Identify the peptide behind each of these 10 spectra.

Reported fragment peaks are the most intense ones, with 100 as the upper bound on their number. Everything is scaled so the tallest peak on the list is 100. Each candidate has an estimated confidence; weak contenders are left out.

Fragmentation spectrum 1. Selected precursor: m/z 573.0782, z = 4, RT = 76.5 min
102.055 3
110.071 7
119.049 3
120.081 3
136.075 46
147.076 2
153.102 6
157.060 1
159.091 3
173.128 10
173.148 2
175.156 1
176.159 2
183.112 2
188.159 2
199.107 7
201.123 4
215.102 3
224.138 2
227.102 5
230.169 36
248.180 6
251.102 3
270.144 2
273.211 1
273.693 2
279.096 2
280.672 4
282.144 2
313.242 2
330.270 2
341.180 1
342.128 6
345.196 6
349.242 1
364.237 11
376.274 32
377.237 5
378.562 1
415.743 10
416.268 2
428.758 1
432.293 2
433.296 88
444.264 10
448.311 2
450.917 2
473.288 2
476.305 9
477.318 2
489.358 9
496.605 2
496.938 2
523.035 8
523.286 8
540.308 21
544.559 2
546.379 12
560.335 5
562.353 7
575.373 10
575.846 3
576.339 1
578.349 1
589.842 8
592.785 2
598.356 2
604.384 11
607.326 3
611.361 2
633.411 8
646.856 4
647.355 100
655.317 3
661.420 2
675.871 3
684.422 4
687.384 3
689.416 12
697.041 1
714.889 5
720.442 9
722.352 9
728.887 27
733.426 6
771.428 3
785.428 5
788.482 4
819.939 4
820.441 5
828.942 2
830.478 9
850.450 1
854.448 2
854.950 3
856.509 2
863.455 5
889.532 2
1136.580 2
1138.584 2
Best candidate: [+229.1629]-DVYDK[+229.1629]VDYLSSLGK[+229.1629]
ID confidence: 99%
Mass error: -1.6 ppm; Share of listed intensity explained: 64%; Bonds covered: 13 of 13; Taxon: Mus musculus
Peak assignments: 376.274 = y1+ | 433.296 = y2+ | 546.379 = y3+ | 273.693 = y3++ | 633.411 = y4+ | 720.442 = y5+ | 345.196 = b1+ | 444.264 = b2+ | 607.326 = b3+ | 722.352 = b4+ | 540.308 = b5++ | 589.842 = b6++ | 647.355 = b7++ | 728.887 = b8++ | 785.428 = b9++ | 828.942 = b10++ | 819.939 = b10-H2O++ | 863.455 = b11-H2O++ | 416.268 = a2+ | 173.128 = internal LS-CO | 183.112 = internal LS-H2O | 201.123 = internal LS | 215.102 = internal VD | 251.102 = internal YD-CO | 279.096 = internal YD | 473.288 = internal DK[+229.1629] | 687.384 = internal DK[+229.1629]VD | 136.075 = immonium Y | 230.169 = intact tag | 820.441 = b10-H2O++ isotope

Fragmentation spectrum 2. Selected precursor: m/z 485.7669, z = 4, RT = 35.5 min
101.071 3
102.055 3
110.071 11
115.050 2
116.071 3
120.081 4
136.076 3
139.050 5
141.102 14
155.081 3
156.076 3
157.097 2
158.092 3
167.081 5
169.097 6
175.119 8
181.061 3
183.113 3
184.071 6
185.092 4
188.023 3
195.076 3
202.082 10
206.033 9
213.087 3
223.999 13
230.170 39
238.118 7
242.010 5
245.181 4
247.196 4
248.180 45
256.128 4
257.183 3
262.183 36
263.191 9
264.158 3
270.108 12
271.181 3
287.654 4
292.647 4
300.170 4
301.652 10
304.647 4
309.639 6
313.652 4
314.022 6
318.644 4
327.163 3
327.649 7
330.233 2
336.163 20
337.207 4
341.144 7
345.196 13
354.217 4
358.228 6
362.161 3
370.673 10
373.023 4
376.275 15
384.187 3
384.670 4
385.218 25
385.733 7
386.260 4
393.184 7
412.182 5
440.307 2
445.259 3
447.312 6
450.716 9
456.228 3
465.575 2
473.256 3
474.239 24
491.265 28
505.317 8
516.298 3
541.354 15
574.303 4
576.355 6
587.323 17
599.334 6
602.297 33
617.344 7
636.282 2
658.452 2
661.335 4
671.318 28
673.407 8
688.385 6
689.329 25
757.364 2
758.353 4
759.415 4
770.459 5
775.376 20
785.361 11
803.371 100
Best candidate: [+229.1629]-QSATAAPGDAAPPAEK[+229.1629]
ID confidence: 90%
Mass error: -1.6 ppm; Share of listed intensity explained: 15%; Bonds covered: 11 of 15; Taxon: Mus musculus
Peak assignments: 376.275 = y1+ | 505.317 = y2+ | 576.355 = y3+ | 673.407 = y4+ | 337.207 = y4++ | 770.459 = y5+ | 385.733 = y5++ | 358.228 = b1+ | 445.259 = b2+ | 516.298 = b3+ | 617.344 = b4+ | 688.385 = b5+ | 759.415 = b6+ | 599.334 = b4-H2O+ | 330.233 = a1+ | 101.071 = immonium Q | 102.055 = immonium E | 230.170 = intact tag

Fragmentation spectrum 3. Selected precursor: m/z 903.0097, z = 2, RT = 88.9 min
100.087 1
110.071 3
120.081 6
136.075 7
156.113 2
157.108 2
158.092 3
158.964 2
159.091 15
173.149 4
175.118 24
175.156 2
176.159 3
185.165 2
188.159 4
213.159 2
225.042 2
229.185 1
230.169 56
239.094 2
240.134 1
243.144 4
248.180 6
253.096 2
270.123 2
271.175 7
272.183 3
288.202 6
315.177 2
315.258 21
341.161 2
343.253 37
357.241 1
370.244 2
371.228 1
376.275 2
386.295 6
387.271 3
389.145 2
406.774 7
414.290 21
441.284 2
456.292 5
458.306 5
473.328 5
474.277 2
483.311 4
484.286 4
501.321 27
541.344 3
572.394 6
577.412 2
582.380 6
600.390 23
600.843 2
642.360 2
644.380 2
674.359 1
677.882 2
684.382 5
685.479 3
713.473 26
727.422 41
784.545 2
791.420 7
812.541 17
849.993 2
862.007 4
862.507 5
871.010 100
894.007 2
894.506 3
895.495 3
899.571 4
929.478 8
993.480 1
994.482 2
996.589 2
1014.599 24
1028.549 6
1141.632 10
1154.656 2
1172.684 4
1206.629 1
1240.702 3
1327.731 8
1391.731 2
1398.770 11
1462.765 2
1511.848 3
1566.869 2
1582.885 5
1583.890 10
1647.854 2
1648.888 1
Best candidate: [+229.1629]-LASVLVSDWM[+15.9949]AVIR
ID confidence: 99%
Mass error: -4.0 ppm; Share of listed intensity explained: 80%; Bonds covered: 12 of 13; Taxon: Mus musculus
Peak assignments: 175.118 = y1+ | 288.202 = y2+ | 387.271 = y3+ | 458.306 = y4+ | 791.420 = y6+ | 993.480 = y8+ | 1391.731 = y12+ | 1462.765 = y13+ | 343.253 = b1+ | 414.290 = b2+ | 501.321 = b3+ | 600.390 = b4+ | 713.473 = b5+ | 812.541 = b6+ | 899.571 = b7+ | 1014.599 = b8+ | 157.108 = y1-H2O+ | 158.092 = y1-NH3+ | 271.175 = y2-NH3+ | 370.244 = y3-NH3+ | 441.284 = y4-NH3+ | 541.344 = y5-CH4SO+ | 727.422 = y6-CH4SO+ | 929.478 = y8-CH4SO+ | 1028.549 = y9-CH4SO+ | 1141.632 = y10-CH4SO+ | 1240.702 = y11-CH4SO+ | 1327.731 = y12-CH4SO+ | 1398.770 = y13-CH4SO+ | 483.311 = b3-H2O+ | 582.380 = b4-H2O+ | 996.589 = b8-H2O+ | 315.258 = a1+ | 386.295 = a2+ | 473.328 = a3+ | 572.394 = a4+ | 685.479 = a5+ | 784.545 = a6+ | 871.010 = prec-CH4SO++ | 894.007 = prec-H2O++ | 185.165 = internal VL-CO | 213.159 = internal VL | 371.228 = internal ASVL | 389.145 = internal SDW | 159.091 = immonium W | 230.169 = intact tag | 894.506 = prec-H2O++ isotope

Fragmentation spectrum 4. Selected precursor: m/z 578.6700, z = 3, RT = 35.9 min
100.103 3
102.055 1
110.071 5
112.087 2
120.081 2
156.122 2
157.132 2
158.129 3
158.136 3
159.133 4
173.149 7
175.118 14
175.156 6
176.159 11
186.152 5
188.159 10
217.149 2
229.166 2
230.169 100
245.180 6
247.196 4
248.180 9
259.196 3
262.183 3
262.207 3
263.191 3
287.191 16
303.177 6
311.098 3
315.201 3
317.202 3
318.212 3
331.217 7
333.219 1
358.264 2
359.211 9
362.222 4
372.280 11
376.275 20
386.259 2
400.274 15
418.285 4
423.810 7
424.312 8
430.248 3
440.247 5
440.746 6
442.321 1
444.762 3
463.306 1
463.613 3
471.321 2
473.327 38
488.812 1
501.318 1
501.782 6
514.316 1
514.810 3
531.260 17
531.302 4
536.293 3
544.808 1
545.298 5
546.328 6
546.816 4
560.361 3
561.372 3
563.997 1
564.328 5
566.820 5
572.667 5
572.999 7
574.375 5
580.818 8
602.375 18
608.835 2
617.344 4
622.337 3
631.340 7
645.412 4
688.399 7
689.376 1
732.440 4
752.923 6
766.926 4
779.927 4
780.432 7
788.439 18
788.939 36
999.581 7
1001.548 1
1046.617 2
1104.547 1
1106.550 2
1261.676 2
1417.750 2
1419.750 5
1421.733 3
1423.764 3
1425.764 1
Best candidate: [+229.1629]-EGDK[+229.1629]NSATPK[+229.1629]
ID confidence: 99%
Mass error: -2.7 ppm; Share of listed intensity explained: 43%; Bonds covered: 8 of 9; Taxon: Mus musculus
Peak assignments: 376.275 = y1+ | 473.327 = y2+ | 574.375 = y3+ | 645.412 = y4+ | 732.440 = y5+ | 602.375 = y7++ | 688.399 = y9++ | 359.211 = b1+ | 531.260 = b3+ | 444.762 = b4++ | 501.782 = b5++ | 545.298 = b6++ | 580.818 = b7++ | 1261.676 = b8+ | 631.340 = b8++ | 358.264 = y1-H2O+ | 536.293 = b6-H2O++ | 622.337 = b8-H2O++ | 331.217 = a1+ | 572.667 = prec-H2O+++ | 572.999 = prec-NH3+++ | 102.055 = immonium E | 230.169 = intact tag

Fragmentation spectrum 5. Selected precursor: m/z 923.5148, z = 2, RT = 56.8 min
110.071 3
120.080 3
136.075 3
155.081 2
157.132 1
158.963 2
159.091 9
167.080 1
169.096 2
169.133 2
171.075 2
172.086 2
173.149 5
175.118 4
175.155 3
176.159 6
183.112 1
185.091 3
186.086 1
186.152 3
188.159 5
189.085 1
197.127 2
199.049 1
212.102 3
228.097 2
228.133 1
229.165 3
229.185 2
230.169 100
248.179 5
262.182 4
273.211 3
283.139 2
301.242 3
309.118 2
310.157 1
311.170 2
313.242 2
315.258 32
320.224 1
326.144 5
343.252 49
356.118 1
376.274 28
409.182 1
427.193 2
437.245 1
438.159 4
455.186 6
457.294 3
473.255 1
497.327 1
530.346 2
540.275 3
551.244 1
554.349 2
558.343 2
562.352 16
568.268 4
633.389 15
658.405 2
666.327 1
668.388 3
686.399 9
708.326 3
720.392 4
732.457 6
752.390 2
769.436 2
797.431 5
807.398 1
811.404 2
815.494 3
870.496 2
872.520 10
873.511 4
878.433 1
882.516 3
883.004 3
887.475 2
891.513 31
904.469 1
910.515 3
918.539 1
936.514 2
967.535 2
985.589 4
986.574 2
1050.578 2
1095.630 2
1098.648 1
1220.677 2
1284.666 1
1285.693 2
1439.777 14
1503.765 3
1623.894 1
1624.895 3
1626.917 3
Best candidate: [+229.1629]-LPGGNEIGM[+15.9949]VAWK[+229.1629]
ID confidence: 99%
Mass error: -4.0 ppm; Share of listed intensity explained: 69%; Bonds covered: 11 of 12; Taxon: Mus musculus
Peak assignments: 376.274 = y1+ | 562.352 = y2+ | 633.389 = y3+ | 732.457 = y4+ | 936.514 = y6+ | 1503.765 = y12+ | 752.390 = y12++ | 343.252 = b1+ | 497.327 = b3+ | 554.349 = b4+ | 668.388 = b5+ | 797.431 = b6+ | 910.515 = b7+ | 967.535 = b8+ | 1284.666 = b11+ | 815.494 = y5-CH4SO+ | 872.520 = y6-CH4SO+ | 1439.777 = y12-CH4SO+ | 720.392 = y12-CH4SO++ | 1050.578 = b9-CH4SO+ | 1220.677 = b11-CH4SO+ | 315.258 = a1+ | 769.436 = a6+ | 882.516 = a7+ | 891.513 = prec-CH4SO++ | 212.102 = internal PGG | 326.144 = internal PGGN | 455.186 = internal PGGNE | 568.268 = internal PGGNEI | 159.091 = immonium W | 230.169 = intact tag

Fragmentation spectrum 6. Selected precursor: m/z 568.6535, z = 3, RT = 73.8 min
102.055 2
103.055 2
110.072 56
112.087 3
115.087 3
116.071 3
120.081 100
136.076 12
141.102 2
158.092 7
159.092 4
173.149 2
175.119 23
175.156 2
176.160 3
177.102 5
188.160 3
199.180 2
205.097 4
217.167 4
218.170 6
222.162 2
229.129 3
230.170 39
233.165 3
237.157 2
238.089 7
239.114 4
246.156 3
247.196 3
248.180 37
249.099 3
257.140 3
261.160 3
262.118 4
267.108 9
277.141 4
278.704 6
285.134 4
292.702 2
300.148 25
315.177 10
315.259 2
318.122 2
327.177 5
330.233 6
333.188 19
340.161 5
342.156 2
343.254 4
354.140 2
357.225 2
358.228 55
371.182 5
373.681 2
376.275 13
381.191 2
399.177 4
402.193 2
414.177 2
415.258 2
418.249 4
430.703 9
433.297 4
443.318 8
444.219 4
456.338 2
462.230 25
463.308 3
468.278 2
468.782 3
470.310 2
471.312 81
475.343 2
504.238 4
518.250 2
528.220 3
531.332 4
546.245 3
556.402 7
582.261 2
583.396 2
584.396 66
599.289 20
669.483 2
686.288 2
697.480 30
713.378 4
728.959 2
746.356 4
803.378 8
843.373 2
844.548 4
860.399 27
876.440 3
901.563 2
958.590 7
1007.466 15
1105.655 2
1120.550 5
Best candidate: [+229.1629]-QLILFGGFHESAR
ID confidence: 90%
Mass error: +1.7 ppm; Share of listed intensity explained: 79%; Bonds covered: 12 of 12; Taxon: Mus musculus
Peak assignments: 175.119 = y1+ | 246.156 = y2+ | 333.188 = y3+ | 462.230 = y4+ | 599.289 = y5+ | 300.148 = y5++ | 746.356 = y6+ | 373.681 = y6++ | 803.378 = y7+ | 402.193 = y7++ | 860.399 = y8+ | 430.703 = y8++ | 1007.466 = y9+ | 504.238 = y9++ | 1120.550 = y10+ | 358.228 = b1+ | 471.312 = b2+ | 584.396 = b3+ | 697.480 = b4+ | 844.548 = b5+ | 901.563 = b6+ | 958.590 = b7+ | 1105.655 = b8+ | 158.092 = y1-NH3+ | 229.129 = y2-NH3+ | 315.177 = y3-H2O+ | 444.219 = y4-H2O+ | 582.261 = y5-NH3+ | 843.373 = y8-NH3+ | 330.233 = a1+ | 443.318 = a2+ | 556.402 = a3+ | 669.483 = a4+ | 177.102 = internal FG-CO | 205.097 = internal FG | 233.165 = internal LF-CO | 239.114 = internal HE-CO | 249.099 = internal HE-H2O | 257.140 = internal FH-CO | 261.160 = internal LF | 262.118 = internal FGG | 267.108 = internal HE | 285.134 = internal FH | 342.156 = internal GFH | 354.140 = internal HES | 399.177 = internal GGFH | 414.177 = internal FHE | 102.055 = immonium E | 110.072 = immonium H | 112.087 = immonium R-NH3 | 120.081 = immonium F | 230.170 = intact tag

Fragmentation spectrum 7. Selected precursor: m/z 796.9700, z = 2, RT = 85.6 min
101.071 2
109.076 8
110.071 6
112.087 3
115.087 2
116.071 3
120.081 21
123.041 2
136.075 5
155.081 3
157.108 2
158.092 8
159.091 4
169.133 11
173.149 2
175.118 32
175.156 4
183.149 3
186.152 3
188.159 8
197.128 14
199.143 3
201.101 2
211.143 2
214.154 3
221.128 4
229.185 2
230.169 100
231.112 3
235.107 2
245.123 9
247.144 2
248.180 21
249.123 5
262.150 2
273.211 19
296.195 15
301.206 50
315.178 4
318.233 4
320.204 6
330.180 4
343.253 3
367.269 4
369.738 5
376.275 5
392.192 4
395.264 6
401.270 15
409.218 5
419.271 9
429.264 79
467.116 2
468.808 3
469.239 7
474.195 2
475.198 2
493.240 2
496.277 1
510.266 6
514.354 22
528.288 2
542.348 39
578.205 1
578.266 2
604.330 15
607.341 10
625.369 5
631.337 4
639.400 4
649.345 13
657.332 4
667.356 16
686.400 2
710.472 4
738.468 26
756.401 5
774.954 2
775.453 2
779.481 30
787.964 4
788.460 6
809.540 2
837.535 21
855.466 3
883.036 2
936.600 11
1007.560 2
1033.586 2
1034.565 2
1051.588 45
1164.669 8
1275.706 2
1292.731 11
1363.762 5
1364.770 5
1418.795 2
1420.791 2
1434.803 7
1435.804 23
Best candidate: [+229.1629]-AQLPVVVFTFSR
ID confidence: 99%
Mass error: -2.2 ppm; Share of listed intensity explained: 69%; Bonds covered: 11 of 11
Peak assignments: 175.118 = y1+ | 262.150 = y2+ | 409.218 = y3+ | 510.266 = y4+ | 657.332 = y5+ | 756.401 = y6+ | 855.466 = y7+ | 1051.588 = y9+ | 1164.669 = y10+ | 1292.731 = y11+ | 301.206 = b1+ | 429.264 = b2+ | 542.348 = b3+ | 639.400 = b4+ | 738.468 = b5+ | 837.535 = b6+ | 936.600 = b7+ | 157.108 = y1-H2O+ | 158.092 = y1-NH3+ | 245.123 = y2-NH3+ | 392.192 = y3-NH3+ | 493.240 = y4-NH3+ | 1033.586 = y9-H2O+ | 1034.565 = y9-NH3+ | 1275.706 = y11-NH3+ | 273.211 = a1+ | 401.270 = a2+ | 514.354 = a3+ | 710.472 = a5+ | 809.540 = a6+ | 787.964 = prec-H2O++ | 788.460 = prec-NH3++ | 169.133 = internal PV-CO | 183.149 = internal LP-CO | 197.128 = internal PV | 199.143 = internal VV | 211.143 = internal LP | 221.128 = internal FT-CO | 231.112 = internal FT-H2O | 235.107 = internal FS | 247.144 = internal VF | 249.123 = internal FT | 296.195 = internal PVV | 395.264 = internal PVVV | 101.071 = immonium Q | 112.087 = immonium R-NH3 | 120.081 = immonium F | 230.169 = intact tag

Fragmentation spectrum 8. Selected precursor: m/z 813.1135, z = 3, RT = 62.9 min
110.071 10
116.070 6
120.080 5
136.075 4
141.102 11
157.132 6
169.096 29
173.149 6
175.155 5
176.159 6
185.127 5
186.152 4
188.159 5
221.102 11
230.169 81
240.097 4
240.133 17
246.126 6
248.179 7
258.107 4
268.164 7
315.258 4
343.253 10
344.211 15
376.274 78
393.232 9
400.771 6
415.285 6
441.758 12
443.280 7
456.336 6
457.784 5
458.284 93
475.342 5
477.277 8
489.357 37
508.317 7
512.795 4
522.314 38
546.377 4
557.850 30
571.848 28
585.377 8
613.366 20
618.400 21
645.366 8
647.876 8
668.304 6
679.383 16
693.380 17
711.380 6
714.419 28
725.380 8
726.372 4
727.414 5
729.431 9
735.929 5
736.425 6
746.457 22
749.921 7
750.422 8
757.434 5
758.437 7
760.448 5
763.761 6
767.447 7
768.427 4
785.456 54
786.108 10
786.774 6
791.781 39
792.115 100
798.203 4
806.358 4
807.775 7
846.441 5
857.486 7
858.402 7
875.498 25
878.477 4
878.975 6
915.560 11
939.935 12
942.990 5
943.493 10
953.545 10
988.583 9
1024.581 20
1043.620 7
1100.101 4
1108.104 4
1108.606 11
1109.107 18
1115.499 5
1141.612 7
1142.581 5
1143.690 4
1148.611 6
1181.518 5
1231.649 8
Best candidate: [+229.1629]-NVK[+229.1629]DQVM[+15.9949]C[+57.0215]IEQEIK[+229.1629]
ID confidence: 99%
Mass error: -5.7 ppm; Share of listed intensity explained: 50%; Bonds covered: 13 of 13; Taxon: Mus musculus
Peak assignments: 376.274 = y1+ | 489.357 = y2+ | 618.400 = y3+ | 746.457 = y4+ | 875.498 = y5+ | 988.583 = y6+ | 1148.611 = y7+ | 344.211 = b1+ | 443.280 = b2+ | 400.771 = b3++ | 915.560 = b4+ | 458.284 = b4++ | 1043.620 = b5+ | 522.314 = b5++ | 571.848 = b6++ | 645.366 = b7++ | 725.380 = b8++ | 846.441 = b10++ | 729.431 = y4-NH3+ | 857.486 = y5-H2O+ | 1231.649 = y8-CH4SO+ | 415.285 = a2+ | 791.781 = prec-CH4SO+++ | 230.169 = intact tag | 792.115 = prec-CH4SO+++ isotope

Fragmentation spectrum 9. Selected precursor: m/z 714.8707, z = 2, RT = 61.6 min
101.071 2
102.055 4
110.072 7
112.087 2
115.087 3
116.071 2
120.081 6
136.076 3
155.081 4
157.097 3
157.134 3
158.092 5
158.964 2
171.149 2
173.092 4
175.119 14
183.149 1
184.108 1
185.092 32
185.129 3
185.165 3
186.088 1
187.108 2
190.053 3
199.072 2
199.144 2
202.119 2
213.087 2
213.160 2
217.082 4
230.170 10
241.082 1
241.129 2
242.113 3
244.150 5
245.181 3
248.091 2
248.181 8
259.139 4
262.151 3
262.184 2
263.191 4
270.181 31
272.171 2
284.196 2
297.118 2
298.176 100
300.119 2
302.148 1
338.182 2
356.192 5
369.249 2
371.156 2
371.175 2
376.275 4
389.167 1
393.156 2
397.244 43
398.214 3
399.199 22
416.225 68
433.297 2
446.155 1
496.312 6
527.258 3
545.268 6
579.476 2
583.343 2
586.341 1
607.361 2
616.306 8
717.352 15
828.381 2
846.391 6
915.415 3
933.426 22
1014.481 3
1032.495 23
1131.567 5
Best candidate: [+42.0106]-AALVVSETAEPGSR
ID confidence: 99%
Mass error: +0.9 ppm; Share of listed intensity explained: 82%; Bonds covered: 11 of 13; Taxon: Mus musculus
Peak assignments: 175.119 = y1+ | 262.151 = y2+ | 416.225 = y4+ | 545.268 = y5+ | 616.306 = y6+ | 717.352 = y7+ | 846.391 = y8+ | 933.426 = y9+ | 1032.495 = y10+ | 1131.567 = y11+ | 185.092 = b2+ | 298.176 = b3+ | 397.244 = b4+ | 496.312 = b5+ | 583.343 = b6+ | 158.092 = y1-NH3+ | 302.148 = y3-NH3+ | 398.214 = y4-H2O+ | 399.199 = y4-NH3+ | 527.258 = y5-H2O+ | 828.381 = y8-H2O+ | 915.415 = y9-H2O+ | 1014.481 = y10-H2O+ | 157.097 = a2+ | 270.181 = a3+ | 369.249 = a4+ | 155.081 = internal PG | 157.134 = internal AL-CO | 171.149 = internal VV-CO | 173.092 = internal TA | 185.129 = internal AL | 185.165 = internal LV-CO | 187.108 = internal VS | 199.072 = internal SE-H2O | 199.144 = internal VV | 213.160 = internal LV | 217.082 = internal SE | 242.113 = internal PGS | 284.196 = internal ALV | 371.156 = internal EPGS | 389.167 = internal SETA | 102.055 = immonium E | 112.087 = immonium R-NH3

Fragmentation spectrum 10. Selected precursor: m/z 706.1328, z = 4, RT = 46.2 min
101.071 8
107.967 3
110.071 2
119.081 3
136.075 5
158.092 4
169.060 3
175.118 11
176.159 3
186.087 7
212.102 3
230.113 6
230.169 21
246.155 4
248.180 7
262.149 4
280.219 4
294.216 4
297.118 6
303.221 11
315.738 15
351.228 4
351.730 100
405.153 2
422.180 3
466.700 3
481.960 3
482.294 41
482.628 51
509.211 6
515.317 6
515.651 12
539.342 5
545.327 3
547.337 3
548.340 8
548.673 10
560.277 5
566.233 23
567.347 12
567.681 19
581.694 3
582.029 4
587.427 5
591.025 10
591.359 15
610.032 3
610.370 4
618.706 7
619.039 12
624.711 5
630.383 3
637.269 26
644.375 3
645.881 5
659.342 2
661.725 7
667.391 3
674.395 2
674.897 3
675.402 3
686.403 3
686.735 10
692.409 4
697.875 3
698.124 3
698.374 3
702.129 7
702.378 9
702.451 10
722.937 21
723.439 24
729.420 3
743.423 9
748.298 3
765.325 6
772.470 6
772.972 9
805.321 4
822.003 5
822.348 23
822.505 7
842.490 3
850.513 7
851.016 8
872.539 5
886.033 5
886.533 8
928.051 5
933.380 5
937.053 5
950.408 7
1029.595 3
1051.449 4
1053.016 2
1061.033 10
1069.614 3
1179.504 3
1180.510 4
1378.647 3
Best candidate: [+229.1629]-K[+229.1629]DGNK[+229.1629]VDVVGATQGQAGSC[+57.0215]SR
ID confidence: 99%
Mass error: -3.5 ppm; Share of listed intensity explained: 71%; Bonds covered: 16 of 20; Taxon: Mus musculus
Peak assignments: 175.118 = y1+ | 262.149 = y2+ | 422.180 = y3+ | 509.211 = y4+ | 566.233 = y5+ | 637.269 = y6+ | 765.325 = y7+ | 822.348 = y8+ | 950.408 = y9+ | 1051.449 = y10+ | 1179.504 = y12+ | 587.427 = b1+ | 294.216 = b1++ | 702.451 = b2+ | 351.730 = b2++ | 722.937 = b7++ | 482.294 = b7+++ | 772.470 = b8++ | 515.317 = b8+++ | 822.003 = b9++ | 548.340 = b9+++ | 850.513 = b10++ | 567.347 = b10+++ | 886.033 = b11++ | 591.025 = b11+++ | 624.711 = b12+++ | 667.391 = b13+++ | 686.403 = b14+++ | 158.092 = y1-NH3+ | 405.153 = y3-NH3+ | 748.298 = y7-NH3+ | 805.321 = y8-NH3+ | 933.380 = y9-NH3+ | 466.700 = y9-H2O++ | 928.051 = b12-NH3++ | 186.087 = internal QG | 212.102 = internal TQ-H2O | 230.113 = internal TQ | 101.071 = immonium Q | 230.169 = intact tag | 482.628 = b7+++ isotope | 548.673 = b9+++ isotope | 567.681 = b10+++ isotope | 591.359 = b11+++ isotope | 723.439 = b7++ isotope | 772.972 = b8++ isotope | 822.505 = b9++ isotope | 851.016 = b10++ isotope | 886.533 = b11++ isotope | 1180.510 = y12+ isotope

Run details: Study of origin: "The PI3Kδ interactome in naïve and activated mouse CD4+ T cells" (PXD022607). The sample analysed here came from Mus musculus. Affinity purification of biotin-tagged PI3K p110δ from primary mouse CD4+ T cells, compared with control purifications from BirA-only mice, identifies the p110δ interactome. Purifications from unstimulated and TCR-stimulated cells were compared, and the interactome of naïve CD4+ T cells was compared with that of IL-2-expanded T cell blasts. Three independent experiments were TMT10plex-labelled and pooled. Conditions of this sample: material: CD4+ T cell blasts; extract: streptavidin affinity purification; mixed: p110δ-AviTag vs control pull-down, unstimulated vs TCR-stimulated. Proteolysis: trypsin. Spectra were acquired by HCD fragmentation; the instrument was Q Exactive Plus.